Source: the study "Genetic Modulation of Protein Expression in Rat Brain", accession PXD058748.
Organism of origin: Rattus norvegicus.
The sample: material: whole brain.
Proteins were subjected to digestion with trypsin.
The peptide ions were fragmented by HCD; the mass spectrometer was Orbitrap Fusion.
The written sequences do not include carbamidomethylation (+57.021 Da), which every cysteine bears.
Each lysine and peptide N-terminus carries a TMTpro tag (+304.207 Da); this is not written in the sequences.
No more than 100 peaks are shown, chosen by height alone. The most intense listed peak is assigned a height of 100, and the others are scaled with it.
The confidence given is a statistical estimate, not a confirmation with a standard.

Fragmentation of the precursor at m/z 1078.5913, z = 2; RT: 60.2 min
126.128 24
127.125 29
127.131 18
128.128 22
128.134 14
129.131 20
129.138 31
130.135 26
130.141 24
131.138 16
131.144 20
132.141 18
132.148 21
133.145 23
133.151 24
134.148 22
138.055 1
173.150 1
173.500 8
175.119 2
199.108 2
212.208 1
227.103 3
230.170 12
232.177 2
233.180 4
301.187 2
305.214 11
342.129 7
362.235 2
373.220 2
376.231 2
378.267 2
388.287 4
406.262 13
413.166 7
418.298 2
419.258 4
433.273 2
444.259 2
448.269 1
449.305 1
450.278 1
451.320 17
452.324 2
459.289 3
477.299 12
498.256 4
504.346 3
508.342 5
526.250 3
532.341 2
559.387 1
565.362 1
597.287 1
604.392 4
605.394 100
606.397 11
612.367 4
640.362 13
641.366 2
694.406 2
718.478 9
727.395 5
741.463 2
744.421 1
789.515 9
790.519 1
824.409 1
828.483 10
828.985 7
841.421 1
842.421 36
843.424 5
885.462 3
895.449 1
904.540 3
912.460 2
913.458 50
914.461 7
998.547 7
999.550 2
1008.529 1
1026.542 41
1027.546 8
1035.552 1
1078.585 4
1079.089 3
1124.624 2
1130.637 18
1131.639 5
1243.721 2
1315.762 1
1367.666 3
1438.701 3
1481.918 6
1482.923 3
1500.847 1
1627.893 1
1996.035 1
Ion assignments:
ion	m/z
y1 +K	451.320
y2 +G	508.342
y3 +P	605.394
y4 +L	718.478
y5 +A	789.515
y6 +D	904.540
y8 +PE	1130.637
y9 +I	1243.721
b1 +T	406.262
b2 +A	477.299
b3 +Y	640.362
b4 +S	727.395
b5 +D	842.421
b6 +A	913.458
b7 +I	1026.542
b10 +PED	1367.666
b11 +A	1438.701
b2-18	459.289
b5-18	824.409
b6-18	895.449
b7-18	1008.529
a1	378.267
a2	449.305
a3	612.367
a6	885.462
a7	998.547
precursor^2	1078.585
int PE-28	199.108
int PE	227.103
int PED	342.129
int PEDA	413.166
int PEDAL	526.250
intact tag	305.214
reporter ion	126.128
reporter ion	127.125
reporter ion	127.131
reporter ion	128.128
reporter ion	128.134
reporter ion	129.131
reporter ion	129.138
reporter ion	130.135
reporter ion	130.141
reporter ion	131.138
reporter ion	131.144
reporter ion	132.141
reporter ion	132.148
reporter ion	133.145
reporter ion	133.151
reporter ion	134.148
y1 M+1	452.324
y3 M+1	606.397
b3 M+1	641.366
y5 M+1	790.519
b5 M+1	843.424
b6 M+1	914.461
a7 M+1	999.550
b7 M+1	1027.546
precursor^2 M+1	1079.089
y8 M+1	1131.639
Proposed peptide: TAYSDAIPEDALPGK
Chance of being right: 99%
Not ruled out: n/a
Modified residues: only the fixed ones; Formula: C84[13C]14H156N18[15N]4O31; From protein: FAT atypical cadherin 1 (Fat1, A0A8I6AQL3); Position in protein: 3050-3064; Organism: Rattus norvegicus; Neutral mass: 2155.168 Da; Residues the ladder does not order: P8-E9